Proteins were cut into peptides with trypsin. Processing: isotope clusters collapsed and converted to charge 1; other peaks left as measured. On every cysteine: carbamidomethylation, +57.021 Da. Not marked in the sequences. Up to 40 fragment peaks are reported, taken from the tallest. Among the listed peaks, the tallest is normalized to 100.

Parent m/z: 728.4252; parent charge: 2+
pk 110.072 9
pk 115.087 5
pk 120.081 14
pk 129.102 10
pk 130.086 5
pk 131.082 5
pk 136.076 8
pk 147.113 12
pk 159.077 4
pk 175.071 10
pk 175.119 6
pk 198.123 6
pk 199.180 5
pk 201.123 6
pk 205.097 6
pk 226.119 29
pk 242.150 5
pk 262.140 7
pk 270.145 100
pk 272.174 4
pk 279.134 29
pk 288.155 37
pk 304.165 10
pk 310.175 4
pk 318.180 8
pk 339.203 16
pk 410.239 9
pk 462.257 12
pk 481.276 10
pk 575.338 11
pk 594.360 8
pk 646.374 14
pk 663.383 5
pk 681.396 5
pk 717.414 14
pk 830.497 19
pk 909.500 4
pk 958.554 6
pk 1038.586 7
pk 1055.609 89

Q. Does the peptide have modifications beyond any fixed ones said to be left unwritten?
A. Nope.

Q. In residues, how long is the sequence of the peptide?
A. Peptide length = 14 residues.

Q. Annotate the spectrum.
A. {"147.113": "y1", "262.140": "y2", "462.257": "y4", "575.338": "y5", "646.374": "y6", "717.414": "y7", "830.497": "y8", "958.554": "y9", "1055.609": "y10", "175.071": "b2", "288.155": "b3", "129.102": "y1-18", "130.086": "y1-17", "1038.586": "y10-17", "270.145": "b3-18", "198.123": "internal PQ-28", "201.123": "internal SL", "226.119": "internal PQ", "242.150": "internal QL", "339.203": "internal LPQ", "410.239": "internal PQLA", "481.276": "internal PQLAA", "594.360": "internal PQLAAL"}

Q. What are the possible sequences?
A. SSLLPQLAALSLDK (99%)

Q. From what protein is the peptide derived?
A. Mediator of RNA polymerase II transcription subunit 13 (LOC118267287, A0A9R0F3S3, Spodoptera frugiperda), residues 1203 to 1216 (not unique: other genes encoding it, 1).

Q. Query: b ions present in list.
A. b2 and b3.

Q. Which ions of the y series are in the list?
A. y1, y2, y4, y5, y6, y7, y8, y9 and y10.

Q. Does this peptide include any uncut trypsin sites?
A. Zero.